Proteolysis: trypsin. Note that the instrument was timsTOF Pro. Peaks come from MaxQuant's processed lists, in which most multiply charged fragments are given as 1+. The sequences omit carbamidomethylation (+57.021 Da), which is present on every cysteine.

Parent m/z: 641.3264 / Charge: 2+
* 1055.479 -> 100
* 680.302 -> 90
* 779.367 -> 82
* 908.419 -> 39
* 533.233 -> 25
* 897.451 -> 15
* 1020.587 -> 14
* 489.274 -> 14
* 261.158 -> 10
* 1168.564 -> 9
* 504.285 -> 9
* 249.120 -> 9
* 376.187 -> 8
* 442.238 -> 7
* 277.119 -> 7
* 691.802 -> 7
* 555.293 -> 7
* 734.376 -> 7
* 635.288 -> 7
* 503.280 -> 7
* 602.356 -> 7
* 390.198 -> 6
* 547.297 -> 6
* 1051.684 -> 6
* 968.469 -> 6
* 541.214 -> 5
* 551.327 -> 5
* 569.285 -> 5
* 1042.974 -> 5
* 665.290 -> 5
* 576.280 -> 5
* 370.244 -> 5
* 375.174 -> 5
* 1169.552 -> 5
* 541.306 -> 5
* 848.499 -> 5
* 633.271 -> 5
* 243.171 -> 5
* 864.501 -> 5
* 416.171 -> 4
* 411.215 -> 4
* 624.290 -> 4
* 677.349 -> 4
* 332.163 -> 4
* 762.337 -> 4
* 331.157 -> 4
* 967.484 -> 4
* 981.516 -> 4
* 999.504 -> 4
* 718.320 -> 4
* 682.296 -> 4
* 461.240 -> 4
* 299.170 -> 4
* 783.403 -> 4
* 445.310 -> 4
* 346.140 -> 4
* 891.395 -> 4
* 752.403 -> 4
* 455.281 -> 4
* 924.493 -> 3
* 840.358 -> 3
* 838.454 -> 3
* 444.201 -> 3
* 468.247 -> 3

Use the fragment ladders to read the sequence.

The precursor ion (m/z 641.3264, charge 2+) has a neutral mass of 1280.638 Da.

Reading the y ions from the C-terminus, with water plus a proton (19.018) as the start:
y 533.233: +514.215 = unidentified residues
y 680.302: +147.069 = F
y 779.367: +99.065 = V
y 908.419: +129.052 = E
y 1055.479: +147.060 = F
y 1168.564: +113.085 = L/I
Delta mass, final y ion to intact peptide (MH+): 113.08 = L/I

From these steps alone: LLFEVF[gap 514.215]. Each L may be isoleucine.

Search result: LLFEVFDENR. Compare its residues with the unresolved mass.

The gap of 514.215 is DENR, calculated 514.214.
Calculated mass 1280.640 Da; observed 1280.638 Da.

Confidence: 99%
What each peak is: y4 (533.233), y5 (680.302), y6 (779.367), y7 (908.419), y8 (1055.479), y9 (1168.564), b5 (602.356), y6-NH3 (762.337), y7-NH3 (891.395), internal LF (261.158), internal FE (277.119), internal FEV (376.187), internal LFEV (489.274)